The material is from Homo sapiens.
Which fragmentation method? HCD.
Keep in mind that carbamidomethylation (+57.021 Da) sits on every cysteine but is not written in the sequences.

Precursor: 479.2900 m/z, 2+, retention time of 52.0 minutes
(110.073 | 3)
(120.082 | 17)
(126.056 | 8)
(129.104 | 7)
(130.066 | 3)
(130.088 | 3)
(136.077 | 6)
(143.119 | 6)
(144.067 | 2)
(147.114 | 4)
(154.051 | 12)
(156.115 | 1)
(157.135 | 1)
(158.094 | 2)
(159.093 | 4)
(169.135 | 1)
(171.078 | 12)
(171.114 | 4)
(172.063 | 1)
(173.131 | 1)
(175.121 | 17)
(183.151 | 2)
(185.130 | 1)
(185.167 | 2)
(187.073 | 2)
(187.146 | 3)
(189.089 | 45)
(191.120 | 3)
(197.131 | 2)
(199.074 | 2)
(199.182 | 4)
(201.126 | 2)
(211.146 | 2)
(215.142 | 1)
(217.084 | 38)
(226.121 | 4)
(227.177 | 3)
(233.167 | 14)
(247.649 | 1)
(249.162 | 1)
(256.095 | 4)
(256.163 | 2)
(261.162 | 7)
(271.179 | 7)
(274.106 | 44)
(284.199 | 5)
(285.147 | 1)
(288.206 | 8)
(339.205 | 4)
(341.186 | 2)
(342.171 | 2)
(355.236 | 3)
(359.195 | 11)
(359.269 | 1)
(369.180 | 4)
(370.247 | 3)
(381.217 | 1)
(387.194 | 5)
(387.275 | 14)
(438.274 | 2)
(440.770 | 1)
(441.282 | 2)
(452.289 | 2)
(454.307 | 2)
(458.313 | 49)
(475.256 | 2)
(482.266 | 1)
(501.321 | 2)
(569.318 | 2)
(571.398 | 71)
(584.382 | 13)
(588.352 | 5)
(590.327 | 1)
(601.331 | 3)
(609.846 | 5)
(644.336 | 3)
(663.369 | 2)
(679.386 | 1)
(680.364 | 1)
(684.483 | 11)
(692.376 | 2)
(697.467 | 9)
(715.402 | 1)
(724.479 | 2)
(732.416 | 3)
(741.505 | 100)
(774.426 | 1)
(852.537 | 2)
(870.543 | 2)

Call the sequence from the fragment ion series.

With a charge of 2+, the precursor at m/z 479.2900 amounts to 956.565 Da as a neutral molecule.

The y series is read from the C-terminus and starts from water plus a proton (19.018):
y1 175.121: +156.103 = R
y2 288.206: +113.085 = L/I
y3 387.275: +99.069 = V
y4 458.313: +71.038 = A
y5 571.398: +113.085 = L/I
y6 684.483: +113.085 = L/I
y7 741.505: +57.022 = G
y8 870.543: +129.038 = E
From the final y ion to the full peptide (MH+): 87.03 = S

We read the b series from the N-terminus, starting from a proton (1.007):
b2 217.084: +216.077 = a gap consistent with D + T, or E + S
b3 274.106: +57.022 = G
b4 387.194: +113.088 = L/I

The matching peptide is SEGLLAVLR; 956.565 Da is its calculated mass. The masses do not tell L from I, so that choice is not read from the ladders.

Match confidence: 90%
Fragment assignments:
  175.12 y1 +R
  288.21 y2 +L
  387.28 y3 +V
  458.31 y4 +A
  571.40 y5 +L
  684.48 y6 +L
  741.51 y7 +G
  870.54 y8 +E
  217.08 b2 +SE
  274.11 b3 +G
  387.19 b4 +L
  158.09 y1-NH3
  271.18 y2-NH3
  370.25 y3-NH3
  441.28 y4-NH3
  724.48 y7-NH3
  852.54 y8-H2O
  199.07 b2-H2O
  256.10 b3-H2O
  369.18 b4-H2O
  482.27 b5-H2O
  189.09 a2
  359.20 a4
  143.12 int. GL-CO
  157.14 int. LA-CO
  171.11 int. GL
  185.13 int. LA
  187.07 int. EG
  199.18 int. LL-CO
  227.18 int. LL
  284.20 int. GLL
  355.24 int. GLLA